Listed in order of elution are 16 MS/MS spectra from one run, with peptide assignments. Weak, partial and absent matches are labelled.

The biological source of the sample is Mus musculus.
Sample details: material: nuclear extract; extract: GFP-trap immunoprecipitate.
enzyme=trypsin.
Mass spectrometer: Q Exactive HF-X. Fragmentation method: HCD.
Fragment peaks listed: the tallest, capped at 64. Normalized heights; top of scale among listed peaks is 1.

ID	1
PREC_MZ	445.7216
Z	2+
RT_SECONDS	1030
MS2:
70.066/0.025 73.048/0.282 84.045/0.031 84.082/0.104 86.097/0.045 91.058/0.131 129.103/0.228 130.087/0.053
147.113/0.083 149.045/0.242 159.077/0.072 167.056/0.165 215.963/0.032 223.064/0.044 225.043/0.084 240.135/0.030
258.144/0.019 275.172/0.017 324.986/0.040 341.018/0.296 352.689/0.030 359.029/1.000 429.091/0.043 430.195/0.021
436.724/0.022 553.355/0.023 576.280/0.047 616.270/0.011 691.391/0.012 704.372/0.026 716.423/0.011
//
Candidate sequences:
1. GEKDWQK | 90%
Modifications: none
Cleavages seen: 5 of 6
Species: Mus musculus
Measured neutral mass: 889.429 Da
Ion assignments: 147.113 -> y1, 275.172 -> y2, 576.280 -> y4, 704.372 -> y5, 352.689 -> y5^2+, 430.195 -> b4, 616.270 -> b5, 129.103 -> y1-18, 130.087 -> y1-17, 258.144 -> y2-17, 159.077 -> a2, 84.045 -> imm(E-18), 84.082 -> imm(K-17)

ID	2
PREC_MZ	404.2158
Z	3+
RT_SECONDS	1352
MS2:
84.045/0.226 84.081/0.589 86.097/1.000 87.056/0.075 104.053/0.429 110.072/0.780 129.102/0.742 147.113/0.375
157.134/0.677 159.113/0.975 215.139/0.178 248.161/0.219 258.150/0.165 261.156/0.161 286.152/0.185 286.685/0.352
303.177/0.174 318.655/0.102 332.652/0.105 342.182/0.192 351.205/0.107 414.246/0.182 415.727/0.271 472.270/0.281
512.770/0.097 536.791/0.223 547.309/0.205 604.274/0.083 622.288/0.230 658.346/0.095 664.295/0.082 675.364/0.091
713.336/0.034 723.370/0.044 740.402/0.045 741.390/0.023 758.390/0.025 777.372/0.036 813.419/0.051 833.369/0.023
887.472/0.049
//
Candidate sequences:
1. SVHFQNHITK | 99%
Modifications: none
Cleavages seen: 6 of 9
Species: Mus musculus
Measured neutral mass: 1209.626 Da
Ion assignments: 147.113 -> y1, 248.161 -> y2, 740.402 -> y6, 887.472 -> y7, 512.770 -> y8^2+, 342.182 -> y8^3+, 713.336 -> b6, 129.102 -> y1-18, 833.369 -> b7-17, 159.113 -> a2, 84.045 -> imm(Q-17), 84.081 -> imm(K-17), 86.097 -> imm(L/I), 87.056 -> imm(N), 110.072 -> imm(H)

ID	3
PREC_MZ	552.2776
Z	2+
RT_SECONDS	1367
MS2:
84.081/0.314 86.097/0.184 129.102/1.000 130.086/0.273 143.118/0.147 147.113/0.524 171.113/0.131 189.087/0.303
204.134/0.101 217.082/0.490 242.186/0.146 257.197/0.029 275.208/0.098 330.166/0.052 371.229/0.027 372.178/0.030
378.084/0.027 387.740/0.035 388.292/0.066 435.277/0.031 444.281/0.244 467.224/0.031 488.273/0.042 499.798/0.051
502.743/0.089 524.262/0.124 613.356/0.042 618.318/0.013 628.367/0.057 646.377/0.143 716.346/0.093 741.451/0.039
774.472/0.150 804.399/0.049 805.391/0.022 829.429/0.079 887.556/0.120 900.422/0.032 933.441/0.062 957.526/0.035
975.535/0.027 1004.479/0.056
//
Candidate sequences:
1. VAEWREEGK | 99%
Modifications: none
Cleavages seen: 6 of 8
Species: Mus musculus
Measured neutral mass: 1102.541 Da
Ion assignments: 147.113 -> y1, 204.134 -> y2, 618.318 -> y5, 804.399 -> y6, 933.441 -> y7, 467.224 -> y7^2+, 1004.479 -> y8, 502.743 -> y8^2+, 171.113 -> b2, 900.422 -> b7, 129.102 -> y1-18, 130.086 -> y1-17, 143.118 -> a2, 84.081 -> imm(K-17)

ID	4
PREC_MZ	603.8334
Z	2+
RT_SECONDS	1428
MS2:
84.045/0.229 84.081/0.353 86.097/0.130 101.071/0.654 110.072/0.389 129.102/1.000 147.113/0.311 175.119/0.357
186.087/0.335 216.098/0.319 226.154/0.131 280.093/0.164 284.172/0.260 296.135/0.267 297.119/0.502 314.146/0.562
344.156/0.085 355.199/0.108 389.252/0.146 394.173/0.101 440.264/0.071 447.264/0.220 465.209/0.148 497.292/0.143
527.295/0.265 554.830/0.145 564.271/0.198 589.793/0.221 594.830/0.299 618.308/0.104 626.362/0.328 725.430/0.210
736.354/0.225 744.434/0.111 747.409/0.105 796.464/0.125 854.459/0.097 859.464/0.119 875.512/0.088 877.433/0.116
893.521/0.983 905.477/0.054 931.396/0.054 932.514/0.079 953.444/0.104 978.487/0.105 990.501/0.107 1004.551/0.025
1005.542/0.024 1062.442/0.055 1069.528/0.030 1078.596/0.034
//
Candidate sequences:
1. QGQPAVVSGVHK | 99%
Modifications: none
Cleavages seen: 10 of 11
Species: Mus musculus
Measured neutral mass: 1205.652 Da
Ion assignments: 147.113 -> y1, 284.172 -> y2, 440.264 -> y4, 527.295 -> y5, 626.362 -> y6, 725.430 -> y7, 796.464 -> y8, 893.521 -> y9, 447.264 -> y9^2+, 1078.596 -> y11, 186.087 -> b2, 314.146 -> b3, 129.102 -> y1-18, 875.512 -> y9-18, 1004.551 -> y10-17, 296.135 -> b3-18, 297.119 -> b3-17, 394.173 -> b4-17, 465.209 -> b5-17, 905.477 -> b10-18, 101.071 -> a1, 594.830 -> prec-18^2+, 84.045 -> imm(Q-17), 84.081 -> imm(K-17), 110.072 -> imm(H)

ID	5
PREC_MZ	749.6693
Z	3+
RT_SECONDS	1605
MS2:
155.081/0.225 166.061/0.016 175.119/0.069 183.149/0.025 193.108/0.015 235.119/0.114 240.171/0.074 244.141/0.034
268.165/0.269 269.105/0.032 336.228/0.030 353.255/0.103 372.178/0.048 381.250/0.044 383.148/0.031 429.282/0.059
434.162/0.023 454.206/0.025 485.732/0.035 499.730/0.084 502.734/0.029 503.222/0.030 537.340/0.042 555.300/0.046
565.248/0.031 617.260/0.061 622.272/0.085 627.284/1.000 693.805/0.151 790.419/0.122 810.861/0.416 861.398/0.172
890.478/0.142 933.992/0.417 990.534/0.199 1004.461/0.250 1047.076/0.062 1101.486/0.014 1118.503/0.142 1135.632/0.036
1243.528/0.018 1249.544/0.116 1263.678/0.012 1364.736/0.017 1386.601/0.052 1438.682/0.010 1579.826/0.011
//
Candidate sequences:
1. SRGPGGDPHHMNPHMTFSER | 90%
Modifications: none
Cleavages seen: 8 of 19
Species: Mus musculus
Measured neutral mass: 2245.986 Da
Ion assignments: 175.119 -> y1, 454.206 -> y7^2+, 1004.461 -> y8, 502.734 -> y8^2+, 1118.503 -> y9, 1249.544 -> y10, 1386.601 -> y11, 693.805 -> y11^2+, 810.861 -> y13^2+, 244.141 -> b2, 627.284 -> b7, 861.398 -> b9, 499.730 -> b10^2+, 565.248 -> b11^2+, 1243.528 -> b12, 622.272 -> b12^2+, 1101.486 -> y9-17, 235.119 -> int. PH, 269.105 -> int. HM, 372.178 -> int. PHH, 383.148 -> int. HMN, 617.260 -> int. PHHMN
Another precursor seems to contribute: GPLLSTVSQTQGHNAAQKGPKK, charge 3, m/z 749.75; its peaks: 155.081 -> b2, 268.165 -> b3, 381.250 -> b4, 429.282 -> y4, 1135.632 -> y11, 1364.736 -> y13, 1579.826 -> y15

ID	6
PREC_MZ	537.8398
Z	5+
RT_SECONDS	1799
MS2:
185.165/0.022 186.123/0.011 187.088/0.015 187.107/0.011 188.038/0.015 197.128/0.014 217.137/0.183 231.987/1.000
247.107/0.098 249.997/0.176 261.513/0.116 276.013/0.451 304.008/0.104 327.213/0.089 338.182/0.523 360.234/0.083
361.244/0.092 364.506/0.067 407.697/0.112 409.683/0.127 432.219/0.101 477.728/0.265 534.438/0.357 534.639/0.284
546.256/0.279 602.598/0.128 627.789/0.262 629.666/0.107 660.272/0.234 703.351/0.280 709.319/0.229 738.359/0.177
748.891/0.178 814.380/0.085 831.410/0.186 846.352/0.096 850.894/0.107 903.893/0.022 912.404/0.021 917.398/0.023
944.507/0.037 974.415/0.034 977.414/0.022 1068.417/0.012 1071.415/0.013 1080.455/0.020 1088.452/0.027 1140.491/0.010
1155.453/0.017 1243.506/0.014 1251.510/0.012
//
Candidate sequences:
1. QYNRDWQNYYYHHQQDRDR | 90%
Modifications: none
Cleavages seen: 5 of 18
Species: Mus musculus
Measured neutral mass: 2684.163 Da
Ion assignments: 477.728 -> y7^2+, 546.256 -> y8^2+, 364.506 -> y8^3+, 627.789 -> y9^2+, 709.319 -> y10^2+, 1140.491 -> y16^2+, 660.272 -> b5-17, 846.352 -> b6-17, 974.415 -> b7-17, 1088.452 -> b8-17, 1251.510 -> b9-17, 534.438 -> prec-17^5+, 534.639 -> prec-17^5+ iso1

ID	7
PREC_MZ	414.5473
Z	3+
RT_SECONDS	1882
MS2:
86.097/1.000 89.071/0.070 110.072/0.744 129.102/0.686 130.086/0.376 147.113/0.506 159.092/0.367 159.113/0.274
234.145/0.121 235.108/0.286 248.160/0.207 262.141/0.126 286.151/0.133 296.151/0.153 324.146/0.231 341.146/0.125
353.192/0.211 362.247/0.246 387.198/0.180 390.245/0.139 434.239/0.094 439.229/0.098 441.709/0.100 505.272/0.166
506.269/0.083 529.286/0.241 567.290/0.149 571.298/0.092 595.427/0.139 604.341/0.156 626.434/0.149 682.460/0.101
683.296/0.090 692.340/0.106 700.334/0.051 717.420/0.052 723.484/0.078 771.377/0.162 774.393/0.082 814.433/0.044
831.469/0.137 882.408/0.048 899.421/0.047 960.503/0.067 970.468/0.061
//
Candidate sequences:
1. TGLAQAEHWTK | 99%
Modifications: none
Cleavages seen: 7 of 10
Species: Mus musculus
Measured neutral mass: 1240.620 Da
Ion assignments: 147.113 -> y1, 248.160 -> y2, 434.239 -> y3, 571.298 -> y4, 286.151 -> y4^2+, 700.334 -> y5, 771.377 -> y6, 970.468 -> y8, 129.102 -> y1-18, 130.086 -> y1-17, 882.408 -> y7-17, 441.709 -> y7-17^2+, 296.151 -> int. HW-28, 324.146 -> int. HW, 86.097 -> imm(L/I), 110.072 -> imm(H), 159.092 -> imm(W)

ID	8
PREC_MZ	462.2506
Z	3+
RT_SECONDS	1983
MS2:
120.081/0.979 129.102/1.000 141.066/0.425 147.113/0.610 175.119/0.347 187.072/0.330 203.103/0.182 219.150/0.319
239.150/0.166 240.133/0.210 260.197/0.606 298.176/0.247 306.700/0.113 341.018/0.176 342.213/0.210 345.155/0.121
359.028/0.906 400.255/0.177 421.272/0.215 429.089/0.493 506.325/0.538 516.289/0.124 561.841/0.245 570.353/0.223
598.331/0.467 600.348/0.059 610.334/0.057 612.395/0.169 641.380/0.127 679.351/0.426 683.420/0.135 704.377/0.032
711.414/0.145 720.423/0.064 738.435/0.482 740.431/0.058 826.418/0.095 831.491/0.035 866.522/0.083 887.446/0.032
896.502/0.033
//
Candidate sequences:
1. ADGFQKPPHFIK | 99%
Modifications: none
Cleavages seen: 6 of 11
Species: Mus musculus
Measured neutral mass: 1383.730 Da
Ion assignments: 147.113 -> y1, 260.197 -> y2, 641.380 -> y5, 738.435 -> y6, 866.522 -> y7, 187.072 -> b2, 129.102 -> y1-18, 120.081 -> imm(F)

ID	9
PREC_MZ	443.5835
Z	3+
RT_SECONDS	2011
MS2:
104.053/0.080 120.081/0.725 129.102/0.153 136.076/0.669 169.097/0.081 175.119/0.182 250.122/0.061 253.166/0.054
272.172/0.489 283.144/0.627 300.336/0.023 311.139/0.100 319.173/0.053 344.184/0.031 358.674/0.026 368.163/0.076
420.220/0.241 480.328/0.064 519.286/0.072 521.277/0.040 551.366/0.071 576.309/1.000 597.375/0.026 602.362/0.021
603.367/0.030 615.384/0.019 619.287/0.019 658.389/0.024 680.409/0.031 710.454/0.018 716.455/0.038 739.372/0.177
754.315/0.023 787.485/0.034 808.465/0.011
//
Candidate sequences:
1. IRPIAEQTGICK | 90%
Modifications: none
Cleavages seen: 6 of 11
Species: Mus musculus
Measured neutral mass: 1327.729 Da
Ion assignments: 250.122 -> y2, 420.220 -> y4, 521.277 -> y5, 480.328 -> b4, 551.366 -> b5, 680.409 -> b6, 808.465 -> b7, 129.102 -> y1-18, 253.166 -> b2-17, 175.119 -> b3-18^2+
Another precursor seems to contribute: FYGVTGSR, charge 2, m/z 443.72; its peaks: 311.139 -> b2, 319.173 -> y3, 368.163 -> b3, 519.286 -> y5, 576.309 -> y6, 739.372 -> y7

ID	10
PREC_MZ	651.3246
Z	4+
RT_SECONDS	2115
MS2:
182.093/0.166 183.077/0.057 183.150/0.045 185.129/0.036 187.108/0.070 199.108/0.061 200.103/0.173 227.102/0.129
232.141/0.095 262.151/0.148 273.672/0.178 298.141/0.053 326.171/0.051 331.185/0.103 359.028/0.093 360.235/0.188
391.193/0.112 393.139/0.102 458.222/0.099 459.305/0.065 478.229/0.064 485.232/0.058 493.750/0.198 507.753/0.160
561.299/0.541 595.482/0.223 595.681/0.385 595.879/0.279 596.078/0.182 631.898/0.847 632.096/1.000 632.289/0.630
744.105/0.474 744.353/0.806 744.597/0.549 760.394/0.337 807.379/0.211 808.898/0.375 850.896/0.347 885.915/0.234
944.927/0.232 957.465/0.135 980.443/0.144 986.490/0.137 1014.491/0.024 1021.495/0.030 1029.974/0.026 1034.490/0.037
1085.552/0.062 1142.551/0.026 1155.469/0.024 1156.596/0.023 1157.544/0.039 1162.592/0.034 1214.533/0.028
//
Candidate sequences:
1. ERFEAGSKEKPLDEPEAQGLESR | 90%
Modifications: none
Cleavages seen: 8 of 22
Species: Mus musculus
Measured neutral mass: 2601.269 Da
Ion assignments: 262.151 -> y2, 391.193 -> y3, 561.299 -> y5, 760.394 -> y7, 986.490 -> y9, 493.750 -> y9^2+, 1034.490 -> b9, 1162.592 -> b10, 808.898 -> b14^2+, 957.465 -> b17^2+, 1021.495 -> b18^2+, 485.232 -> y9-17^2+, 298.141 -> int. PEA, 326.171 -> int. PLD

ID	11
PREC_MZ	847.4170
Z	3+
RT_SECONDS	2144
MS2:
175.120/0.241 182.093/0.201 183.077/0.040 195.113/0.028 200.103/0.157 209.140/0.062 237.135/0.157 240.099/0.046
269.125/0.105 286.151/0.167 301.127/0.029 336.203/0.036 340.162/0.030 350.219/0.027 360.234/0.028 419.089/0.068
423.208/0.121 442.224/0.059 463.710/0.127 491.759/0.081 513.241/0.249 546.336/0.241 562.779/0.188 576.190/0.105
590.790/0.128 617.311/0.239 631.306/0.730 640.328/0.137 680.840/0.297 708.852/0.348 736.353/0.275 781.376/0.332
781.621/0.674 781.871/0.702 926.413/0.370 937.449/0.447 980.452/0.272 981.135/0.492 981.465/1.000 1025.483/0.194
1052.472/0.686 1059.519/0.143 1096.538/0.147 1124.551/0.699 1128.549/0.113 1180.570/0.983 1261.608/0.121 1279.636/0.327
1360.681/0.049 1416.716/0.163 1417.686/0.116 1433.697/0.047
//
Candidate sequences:
1. ERHPGSFDVVHVKDANGNSFATR | 90%
Modifications: none
Cleavages seen: 10 of 22
Species: Mus musculus
Measured neutral mass: 2539.229 Da
Ion assignments: 175.120 -> y1, 937.449 -> y9, 1052.472 -> y10, 1180.570 -> y11, 590.790 -> y11^2+, 1279.636 -> y12, 640.328 -> y12^2+, 1416.716 -> y13, 708.852 -> y13^2+, 1059.519 -> y20^2+, 286.151 -> b2, 423.208 -> b3, 926.413 -> b8, 463.710 -> b8^2+, 1025.483 -> b9, 513.241 -> b9^2+, 1124.551 -> b10, 562.779 -> b10^2+, 1261.608 -> b11, 631.306 -> b11^2+, 1360.681 -> b12, 680.840 -> b12^2+, 269.125 -> b2-17, 209.140 -> int. VH-28, 237.135 -> int. VH, 336.203 -> int. VVH

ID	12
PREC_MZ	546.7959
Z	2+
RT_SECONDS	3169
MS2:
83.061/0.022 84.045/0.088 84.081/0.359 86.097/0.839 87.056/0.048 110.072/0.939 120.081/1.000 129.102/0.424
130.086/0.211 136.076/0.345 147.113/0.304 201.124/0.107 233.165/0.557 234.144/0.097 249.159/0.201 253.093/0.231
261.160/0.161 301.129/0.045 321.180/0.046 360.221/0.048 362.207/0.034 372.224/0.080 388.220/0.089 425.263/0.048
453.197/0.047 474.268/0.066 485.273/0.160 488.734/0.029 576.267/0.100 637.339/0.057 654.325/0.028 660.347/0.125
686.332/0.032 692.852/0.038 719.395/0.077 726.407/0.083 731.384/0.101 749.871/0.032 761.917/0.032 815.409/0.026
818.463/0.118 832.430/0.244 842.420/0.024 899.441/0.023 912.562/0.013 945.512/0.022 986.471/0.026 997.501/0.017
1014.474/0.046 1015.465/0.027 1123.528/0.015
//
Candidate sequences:
1. FLTAWNNVK | 99%
Modifications: none
Cleavages seen: 7 of 8
Species: Mus musculus
Measured neutral mass: 1091.577 Da
Ion assignments: 147.113 -> y1, 360.221 -> y3, 474.268 -> y4, 660.347 -> y5, 731.384 -> y6, 832.430 -> y7, 945.512 -> y8, 261.160 -> b2, 362.207 -> b3, 129.102 -> y1-18, 130.086 -> y1-17, 815.409 -> y7-17, 233.165 -> a2, 301.129 -> int. WN, 84.081 -> imm(K-17), 86.097 -> imm(L/I), 87.056 -> imm(N), 120.081 -> imm(F)

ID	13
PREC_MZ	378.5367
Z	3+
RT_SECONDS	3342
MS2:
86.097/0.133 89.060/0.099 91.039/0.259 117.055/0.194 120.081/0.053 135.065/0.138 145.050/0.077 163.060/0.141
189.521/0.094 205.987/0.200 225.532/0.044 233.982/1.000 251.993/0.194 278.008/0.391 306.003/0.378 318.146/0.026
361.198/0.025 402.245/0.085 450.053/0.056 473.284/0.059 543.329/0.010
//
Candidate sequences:
1. FSTPDLALNR | 60%
Measured neutral mass: 1132.588 Da
Ion assignments: 402.245 -> y3, 473.284 -> y4, 318.146 -> b3-18, 86.097 -> imm(L/I), 120.081 -> imm(F)

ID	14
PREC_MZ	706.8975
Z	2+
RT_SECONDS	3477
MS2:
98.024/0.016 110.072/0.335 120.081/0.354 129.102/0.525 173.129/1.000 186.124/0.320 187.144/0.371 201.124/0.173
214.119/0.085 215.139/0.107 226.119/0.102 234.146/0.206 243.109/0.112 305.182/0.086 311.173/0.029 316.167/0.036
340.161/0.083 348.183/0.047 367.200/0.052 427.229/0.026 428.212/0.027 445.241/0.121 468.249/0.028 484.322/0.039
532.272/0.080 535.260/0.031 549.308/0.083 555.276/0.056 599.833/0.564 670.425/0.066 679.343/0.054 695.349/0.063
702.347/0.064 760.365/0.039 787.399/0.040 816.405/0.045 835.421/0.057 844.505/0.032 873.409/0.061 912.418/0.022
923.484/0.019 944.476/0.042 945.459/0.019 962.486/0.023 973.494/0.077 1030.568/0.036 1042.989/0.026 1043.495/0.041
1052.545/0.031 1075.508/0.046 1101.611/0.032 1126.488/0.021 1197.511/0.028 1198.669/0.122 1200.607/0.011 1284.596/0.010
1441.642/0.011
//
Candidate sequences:
1. TLPAWIREGLEK | 90%
Modifications: none
Cleavages seen: 4 of 11
Species: Mus musculus
Measured neutral mass: 1411.780 Da
Ion assignments: 844.505 -> y7, 1030.568 -> y8, 1101.611 -> y9, 1198.669 -> y10, 599.833 -> y10^2+, 215.139 -> b2, 129.102 -> y1-18, 187.144 -> a2

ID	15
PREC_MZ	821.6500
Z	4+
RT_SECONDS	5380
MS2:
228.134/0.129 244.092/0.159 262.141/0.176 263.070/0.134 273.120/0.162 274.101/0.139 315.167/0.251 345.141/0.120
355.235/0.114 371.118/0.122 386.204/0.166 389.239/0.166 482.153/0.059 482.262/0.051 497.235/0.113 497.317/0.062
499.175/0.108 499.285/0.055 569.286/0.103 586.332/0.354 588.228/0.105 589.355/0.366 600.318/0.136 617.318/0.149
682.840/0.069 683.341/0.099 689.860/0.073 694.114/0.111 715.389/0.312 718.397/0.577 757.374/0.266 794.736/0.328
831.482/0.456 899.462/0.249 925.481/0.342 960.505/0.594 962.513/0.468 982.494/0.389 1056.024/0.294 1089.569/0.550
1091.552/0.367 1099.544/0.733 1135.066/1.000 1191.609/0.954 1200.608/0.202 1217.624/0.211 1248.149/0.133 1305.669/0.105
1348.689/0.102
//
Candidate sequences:
1. GDTDQASNILASFGLSARDLDELSRYPEDK | 90%
Modifications: none
Cleavages seen: 10 of 29
Measured neutral mass: 3282.571 Da
Ion assignments: 262.141 -> y2, 682.840 -> y11^2+, 982.494 -> y17^2+, 1056.024 -> y18^2+, 1099.544 -> y19^2+, 1135.066 -> y20^2+, 1191.609 -> y21^2+, 794.736 -> y21^3+, 1248.149 -> y22^2+, 1348.689 -> y24^2+, 899.462 -> y24^3+, 274.101 -> b3, 588.228 -> b6, 371.118 -> b4-18, 499.175 -> b5-18, 273.120 -> int. ASN, 315.167 -> int. SNI, 345.141 -> int. TDQ, 386.204 -> int. ASNI, 683.341 -> y11^2+ iso1

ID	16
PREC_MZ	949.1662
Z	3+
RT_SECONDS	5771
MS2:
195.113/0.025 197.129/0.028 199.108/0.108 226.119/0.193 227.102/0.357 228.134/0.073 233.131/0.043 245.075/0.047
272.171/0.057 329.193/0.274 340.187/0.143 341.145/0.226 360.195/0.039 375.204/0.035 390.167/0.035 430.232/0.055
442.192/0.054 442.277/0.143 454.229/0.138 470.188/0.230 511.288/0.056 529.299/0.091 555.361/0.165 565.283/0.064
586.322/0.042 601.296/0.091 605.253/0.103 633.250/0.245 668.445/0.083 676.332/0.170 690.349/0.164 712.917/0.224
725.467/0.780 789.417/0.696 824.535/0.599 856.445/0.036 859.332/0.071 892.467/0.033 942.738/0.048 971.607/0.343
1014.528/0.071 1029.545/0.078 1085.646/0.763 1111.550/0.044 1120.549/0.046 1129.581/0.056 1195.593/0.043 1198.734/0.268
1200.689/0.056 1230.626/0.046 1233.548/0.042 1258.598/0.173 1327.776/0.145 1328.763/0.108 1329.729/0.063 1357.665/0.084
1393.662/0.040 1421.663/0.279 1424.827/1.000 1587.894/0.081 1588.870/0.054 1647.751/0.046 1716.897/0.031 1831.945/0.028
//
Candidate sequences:
1. VSDKVM[+15.9949]IPQDEYPEINFVGLLIGPR | 99%
Modifications: oxidation on M6
Cleavages seen: 19 of 24
Species: Mus musculus
Measured neutral mass: 2844.477 Da
Ion assignments: 272.171 -> y2, 329.193 -> y3, 442.277 -> y4, 555.361 -> y5, 668.445 -> y6, 725.467 -> y7, 824.535 -> y8, 971.607 -> y9, 1085.646 -> y10, 1198.734 -> y11, 1327.776 -> y12, 1424.827 -> y13, 712.917 -> y13^2+, 1587.894 -> y14, 1831.945 -> y16, 430.232 -> b4, 529.299 -> b5, 676.332 -> b6, 789.417 -> b7, 1014.528 -> b9, 565.283 -> b10^2+, 1258.598 -> b11, 1421.663 -> b12, 1647.751 -> b14, 511.288 -> b5-18, 1111.550 -> b10-18, 1357.665 -> b12-64, 1393.662 -> a12, 199.108 -> int. PE-28, 226.119 -> int. PQ, 227.102 -> int. PE, 228.134 -> int. IN, 245.075 -> int. DE, 340.187 -> int. PEI, 341.145 -> int. PQD, 360.195 -> int. VM[+15.9949]I, 375.204 -> int. KVM[+15.9949], 390.167 -> int. EYP, 454.229 -> int. IPQD, 470.188 -> int. PQDE, 601.296 -> int. PEINF, 633.250 -> int. PQDEY